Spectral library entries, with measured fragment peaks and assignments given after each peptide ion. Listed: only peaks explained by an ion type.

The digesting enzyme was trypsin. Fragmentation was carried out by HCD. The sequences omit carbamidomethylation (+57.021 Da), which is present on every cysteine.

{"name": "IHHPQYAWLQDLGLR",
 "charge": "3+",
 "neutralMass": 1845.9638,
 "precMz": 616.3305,
 "data": [[136.075, 49, "immonium Y"], [159.091, 100, "immonium W"], [175.118, 25, "y1"], [226.118, 15, "int(PQ)"], [242.149, 12, "int(LQ)"], [251.149, 23, "b2"], [275.124, 9, "int(HH)"], [307.162, 15, "b5²⁺"], [342.192, 10, "y6-H2O²⁺"], [345.222, 25, "y3"], [357.177, 9, "int(LQD)"], [370.197, 15, "b3-H2O"], [388.207, 61, "b3"], [388.693, 20, "b6²⁺"], [424.212, 21, "b7²⁺"], [458.306, 66, "y4"], [460.216, 8, "int(PQYA)"], [517.251, 10, "b8²⁺"], [573.333, 55, "y5"], [613.317, 17, "b5"], [683.380, 8, "y6-H2O"], [684.365, 25, "y6-NH3"], [701.391, 90, "y6"], [814.476, 57, "y7"], [819.420, 9, "a7"], [847.417, 44, "b7"], [1000.554, 27, "y8"], [1033.497, 20, "b8"]]}
Chance of being right: 99%

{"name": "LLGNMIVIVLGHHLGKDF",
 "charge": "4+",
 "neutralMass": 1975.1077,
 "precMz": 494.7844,
 "data": [[166.085, 61, "y1"], [199.181, 73, "a2"], [225.109, 31, "y4-NH3²⁺"], [227.175, 47, "b2"], [285.155, 39, "int(LGN)"], [303.111, 40, "int(GNM)"], [312.228, 31, "int(VIV)"], [332.145, 29, "int(GHH)"], [398.240, 60, "b4"], [416.195, 52, "int(LGNM)"], [445.229, 27, "int(LGHH)"], [455.729, 27, "y8²⁺"], [512.267, 100, "y9²⁺"], [529.279, 72, "b5"], [561.809, 55, "y10²⁺"], [618.347, 70, "y11²⁺"], [716.376, 51, "y6"], [910.458, 70, "y8"], [1023.544, 52, "y9"], [1122.605, 34, "y10"]]}
Chance of being right: 99%